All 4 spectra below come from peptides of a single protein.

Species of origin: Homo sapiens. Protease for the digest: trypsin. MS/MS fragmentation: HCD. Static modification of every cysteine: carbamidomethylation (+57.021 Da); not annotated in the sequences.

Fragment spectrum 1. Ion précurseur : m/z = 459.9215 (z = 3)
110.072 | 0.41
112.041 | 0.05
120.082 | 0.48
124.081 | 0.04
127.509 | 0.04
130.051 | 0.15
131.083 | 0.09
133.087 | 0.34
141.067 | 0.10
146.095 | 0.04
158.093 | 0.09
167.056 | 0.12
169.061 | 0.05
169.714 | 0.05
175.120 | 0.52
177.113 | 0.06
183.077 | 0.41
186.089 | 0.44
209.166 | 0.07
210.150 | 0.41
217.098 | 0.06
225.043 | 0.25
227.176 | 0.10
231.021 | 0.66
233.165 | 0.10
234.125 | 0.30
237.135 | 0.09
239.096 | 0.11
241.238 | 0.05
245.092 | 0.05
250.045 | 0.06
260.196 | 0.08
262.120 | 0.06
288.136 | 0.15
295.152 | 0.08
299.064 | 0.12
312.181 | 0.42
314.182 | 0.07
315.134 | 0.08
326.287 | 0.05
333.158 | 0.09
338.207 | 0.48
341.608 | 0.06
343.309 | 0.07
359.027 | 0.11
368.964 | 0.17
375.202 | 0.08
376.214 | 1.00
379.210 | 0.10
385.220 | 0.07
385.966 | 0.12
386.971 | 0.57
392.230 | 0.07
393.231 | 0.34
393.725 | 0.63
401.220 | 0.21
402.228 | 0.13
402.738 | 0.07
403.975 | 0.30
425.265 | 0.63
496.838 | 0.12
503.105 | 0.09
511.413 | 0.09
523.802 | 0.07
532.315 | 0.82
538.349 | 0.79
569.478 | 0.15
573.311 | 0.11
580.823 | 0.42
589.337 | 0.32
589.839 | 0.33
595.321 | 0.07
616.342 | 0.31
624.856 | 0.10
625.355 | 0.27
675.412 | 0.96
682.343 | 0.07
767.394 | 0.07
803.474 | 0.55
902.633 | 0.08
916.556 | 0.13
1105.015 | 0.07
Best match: (+42.01)-SANFLQHLLHR
Estimated confidence: 0.99
Alternatives: n/a
Fragment annotation: immonium H at 110.072, immonium F at 120.082, b1+ at 130.051, y1-NH3+ at 158.093, y1+ at 175.120, b2-H2O+ at 183.077, int. AN at 186.089, int. LL at 227.176, int. NF-CO at 234.125, int. NF at 262.120, y2-NH3+ at 295.152, y2+ at 312.181, b3+ at 315.134, int. ANF at 333.158, y5++ at 338.207, int. NFL at 375.202, int. LQH at 379.210, y6-NH3++ at 393.725, y3+ at 425.265, y8-NH3++ at 523.802, y8++ at 532.315, y4+ at 538.349, y9-NH3++ at 580.823, y9++ at 589.337, y9++ isotope at 589.839, y10-NH3++ at 616.342, y10++ at 624.856, y5+ at 675.412, y6+ at 803.474, y7+ at 916.556

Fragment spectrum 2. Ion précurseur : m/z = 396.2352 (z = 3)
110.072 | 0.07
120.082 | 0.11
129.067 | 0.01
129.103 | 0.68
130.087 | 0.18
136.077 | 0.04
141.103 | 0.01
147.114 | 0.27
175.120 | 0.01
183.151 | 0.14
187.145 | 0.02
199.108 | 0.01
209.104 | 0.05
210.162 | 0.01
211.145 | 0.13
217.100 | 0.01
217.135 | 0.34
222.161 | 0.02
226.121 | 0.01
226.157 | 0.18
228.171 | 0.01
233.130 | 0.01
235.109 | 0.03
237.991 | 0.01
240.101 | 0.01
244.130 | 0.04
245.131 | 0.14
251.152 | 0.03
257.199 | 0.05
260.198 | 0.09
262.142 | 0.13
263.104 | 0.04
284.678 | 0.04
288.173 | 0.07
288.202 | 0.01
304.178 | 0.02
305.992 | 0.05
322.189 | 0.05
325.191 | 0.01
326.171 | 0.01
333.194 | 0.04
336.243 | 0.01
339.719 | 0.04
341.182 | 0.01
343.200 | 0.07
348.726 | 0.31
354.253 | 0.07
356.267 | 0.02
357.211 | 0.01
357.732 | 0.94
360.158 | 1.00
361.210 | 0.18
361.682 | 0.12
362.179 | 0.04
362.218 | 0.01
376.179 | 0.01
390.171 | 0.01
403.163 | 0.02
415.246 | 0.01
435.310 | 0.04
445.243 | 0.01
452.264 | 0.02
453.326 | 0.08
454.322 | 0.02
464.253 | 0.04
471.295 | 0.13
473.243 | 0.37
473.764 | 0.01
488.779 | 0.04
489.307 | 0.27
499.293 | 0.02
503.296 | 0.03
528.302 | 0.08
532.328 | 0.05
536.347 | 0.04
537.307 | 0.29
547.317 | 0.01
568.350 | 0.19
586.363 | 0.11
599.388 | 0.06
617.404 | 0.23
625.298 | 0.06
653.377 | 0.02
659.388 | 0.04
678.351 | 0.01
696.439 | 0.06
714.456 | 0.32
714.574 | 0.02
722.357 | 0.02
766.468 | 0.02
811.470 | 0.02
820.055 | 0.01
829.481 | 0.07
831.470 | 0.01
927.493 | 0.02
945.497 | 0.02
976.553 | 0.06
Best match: LPFDPKKVDK
Estimated confidence: 0.99
Alternatives: n/a
Fragment annotation: immonium F at 120.082, y1-H2O+ at 129.103, y1-NH3+ at 130.087, y1+ at 147.114, a2+ at 183.151, b2+ at 211.145, int. PF-CO at 217.135, int. PK at 226.157, int. KV at 228.171, int. FD-CO at 235.109, y2-H2O+ at 244.130, int. PF at 245.131, int. KK at 257.199, y2+ at 262.142, int. FD at 263.104, int. DPK at 341.182, y3-H2O+ at 343.200, y6-H2O++ at 348.726, int. PKK at 354.253, int. KKV at 356.267, y6++ at 357.732, int. PFD at 360.158, y3+ at 361.210, y7++ at 415.246, y4-H2O+ at 471.295, b4+ at 473.243, y8++ at 488.779, y4+ at 489.307, y9-H2O++ at 528.302, y9++ at 537.307, int. PKKVD at 568.350, y5-H2O+ at 599.388, y5+ at 617.404, y6-H2O+ at 696.439, y6+ at 714.456, y7-H2O+ at 811.470, y7+ at 829.481, y8+ at 976.553

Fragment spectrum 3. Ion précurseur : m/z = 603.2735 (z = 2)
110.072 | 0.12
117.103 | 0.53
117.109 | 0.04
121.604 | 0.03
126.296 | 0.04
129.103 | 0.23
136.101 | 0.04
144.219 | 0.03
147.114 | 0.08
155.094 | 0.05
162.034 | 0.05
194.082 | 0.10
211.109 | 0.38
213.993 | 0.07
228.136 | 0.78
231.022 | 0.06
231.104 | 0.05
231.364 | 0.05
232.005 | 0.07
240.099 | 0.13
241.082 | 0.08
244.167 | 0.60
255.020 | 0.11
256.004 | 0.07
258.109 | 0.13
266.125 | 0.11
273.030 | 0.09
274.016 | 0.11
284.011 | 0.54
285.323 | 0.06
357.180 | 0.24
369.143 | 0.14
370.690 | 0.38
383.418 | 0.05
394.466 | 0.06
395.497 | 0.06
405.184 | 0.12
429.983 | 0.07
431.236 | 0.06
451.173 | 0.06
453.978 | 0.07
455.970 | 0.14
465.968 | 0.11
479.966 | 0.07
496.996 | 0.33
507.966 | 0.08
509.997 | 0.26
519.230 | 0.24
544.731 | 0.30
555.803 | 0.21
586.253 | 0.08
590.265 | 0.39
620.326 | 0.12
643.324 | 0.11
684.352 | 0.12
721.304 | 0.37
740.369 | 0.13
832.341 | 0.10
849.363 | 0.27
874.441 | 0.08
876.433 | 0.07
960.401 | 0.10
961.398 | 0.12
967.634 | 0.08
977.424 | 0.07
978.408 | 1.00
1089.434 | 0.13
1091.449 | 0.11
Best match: VQEQMAN(+0.98)CPK
Estimated confidence: 0.99
Alternatives: n/a
Fragment annotation: y1-H2O+ at 129.103, y1+ at 147.114, b2-NH3+ at 211.109, b2+ at 228.136, int. QE-H2O at 240.099, y2+ at 244.167, int. QE at 258.109, b3+ at 357.180, y4+ at 519.230, y9-H2O++ at 544.731, y5+ at 590.265, y6+ at 721.304, y7-NH3+ at 832.341, y7+ at 849.363, y8-H2O+ at 960.401, y8+ at 978.408, y9-NH3+ at 1089.434

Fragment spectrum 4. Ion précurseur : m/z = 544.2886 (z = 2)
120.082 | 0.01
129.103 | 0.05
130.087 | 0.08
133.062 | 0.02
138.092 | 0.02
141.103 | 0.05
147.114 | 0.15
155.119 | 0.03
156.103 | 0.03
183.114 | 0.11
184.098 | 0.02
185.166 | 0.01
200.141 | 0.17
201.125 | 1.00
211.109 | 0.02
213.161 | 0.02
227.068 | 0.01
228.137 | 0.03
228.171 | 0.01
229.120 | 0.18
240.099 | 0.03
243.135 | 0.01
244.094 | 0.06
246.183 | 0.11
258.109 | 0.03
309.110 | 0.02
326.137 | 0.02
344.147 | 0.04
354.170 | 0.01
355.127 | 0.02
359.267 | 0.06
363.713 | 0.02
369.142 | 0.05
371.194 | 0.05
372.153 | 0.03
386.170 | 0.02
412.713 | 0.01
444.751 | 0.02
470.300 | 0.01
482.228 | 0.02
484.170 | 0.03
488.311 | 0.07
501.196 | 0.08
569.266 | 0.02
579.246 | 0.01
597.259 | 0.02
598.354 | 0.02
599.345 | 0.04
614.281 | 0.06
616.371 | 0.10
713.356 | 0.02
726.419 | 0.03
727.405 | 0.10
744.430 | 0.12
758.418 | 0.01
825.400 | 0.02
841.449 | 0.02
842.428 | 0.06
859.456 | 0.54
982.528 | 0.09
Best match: N(+0.98)LDQQELVK
Estimated confidence: 0.99
Alternatives: n/a
Fragment annotation: y1-H2O+ at 129.103, y1-NH3+ at 130.087, y1+ at 147.114, int. LV-CO at 185.166, a2+ at 201.125, b2-H2O+ at 211.109, int. LV at 213.161, y2-H2O+ at 228.171, b2+ at 229.120, int. QE-H2O at 240.099, int. EL at 243.135, int. DQ at 244.094, y2+ at 246.183, int. QE at 258.109, b3-H2O+ at 326.137, b3+ at 344.147, y3+ at 359.267, y6-H2O++ at 363.713, int. QEL at 371.194, int. DQQ at 372.153, int. QQE at 386.170, y4-H2O+ at 470.300, y4+ at 488.311, int. DQQE at 501.196, y5-H2O+ at 598.354, y5-NH3+ at 599.345, y5+ at 616.371, y6-H2O+ at 726.419, y6-NH3+ at 727.405, y6+ at 744.430, y7-H2O+ at 841.449, y7-NH3+ at 842.428, y7+ at 859.456

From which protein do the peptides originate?
E3 ubiquitin-protein ligase RNF166 (RNF166, Q96A37).

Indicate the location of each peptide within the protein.
LPFDPKKVDK (74-83), VQEQMANCPK (120-129), NLDQQELVK (159-167), SANFLQHLLHR (197-207).

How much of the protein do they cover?
The protein has 237 residues and they cover 40 of them (17%).